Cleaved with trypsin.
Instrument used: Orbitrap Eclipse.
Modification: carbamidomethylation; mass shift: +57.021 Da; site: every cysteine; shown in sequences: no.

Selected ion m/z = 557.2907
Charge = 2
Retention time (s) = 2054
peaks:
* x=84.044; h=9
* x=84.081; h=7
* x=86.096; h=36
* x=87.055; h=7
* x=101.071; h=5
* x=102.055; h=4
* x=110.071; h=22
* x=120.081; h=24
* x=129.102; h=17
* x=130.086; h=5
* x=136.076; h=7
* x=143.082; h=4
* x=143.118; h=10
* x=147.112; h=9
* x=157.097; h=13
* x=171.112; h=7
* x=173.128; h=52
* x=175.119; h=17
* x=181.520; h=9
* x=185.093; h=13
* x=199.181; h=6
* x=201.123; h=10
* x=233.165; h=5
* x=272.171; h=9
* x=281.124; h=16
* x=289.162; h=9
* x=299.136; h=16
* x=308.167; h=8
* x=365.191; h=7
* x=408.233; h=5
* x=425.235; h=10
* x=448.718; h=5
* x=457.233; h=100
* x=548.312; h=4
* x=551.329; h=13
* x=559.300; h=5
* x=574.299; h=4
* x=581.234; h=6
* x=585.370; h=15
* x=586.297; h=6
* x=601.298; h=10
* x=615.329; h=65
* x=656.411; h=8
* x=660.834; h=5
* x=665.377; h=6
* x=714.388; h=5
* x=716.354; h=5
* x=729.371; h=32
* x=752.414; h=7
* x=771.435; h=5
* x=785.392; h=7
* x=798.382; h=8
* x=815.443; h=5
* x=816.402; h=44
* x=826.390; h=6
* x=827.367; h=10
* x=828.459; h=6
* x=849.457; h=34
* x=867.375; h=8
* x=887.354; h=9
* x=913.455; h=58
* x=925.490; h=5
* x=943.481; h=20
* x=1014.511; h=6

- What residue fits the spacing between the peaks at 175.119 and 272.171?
  A residue mass of 97.053, that of proline (P), matches the observed gap of 97.052.

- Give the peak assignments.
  [(175.119, "y1 +R"), (272.171, "y2 +P"), (615.329, "y5 +PM(ox)V"), (308.167, "y5^2+"), (729.371, "y6 +N"), (365.191, "y6^2+"), (816.402, "y7 +S"), (913.455, "y8 +P"), (457.233, "y8^2+"), (201.123, "b2 +SL"), (551.329, "y5-CH4SO"), (665.377, "y6-CH4SO"), (849.457, "y8-CH4SO"), (425.235, "y8-CH4SO^2+"), (448.718, "y8-NH3^2+"), (173.128, "a2"), (157.097, "int. PS-CO"), (185.093, "int. PS"), (281.124, "int. PSN-H2O"), (299.136, "int. PSN"), (86.096, "immonium L/I"), (87.055, "immonium N")]

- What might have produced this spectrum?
  SLPSNPM(ox)VPR
Match confidence: 99%

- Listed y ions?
  y1, y2, y5, y6, y7 and y8.

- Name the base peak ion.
  Ion y8^2+ is the peak at m/z 457.233: the last 8 residues (PSNPMVPR), charge 2+.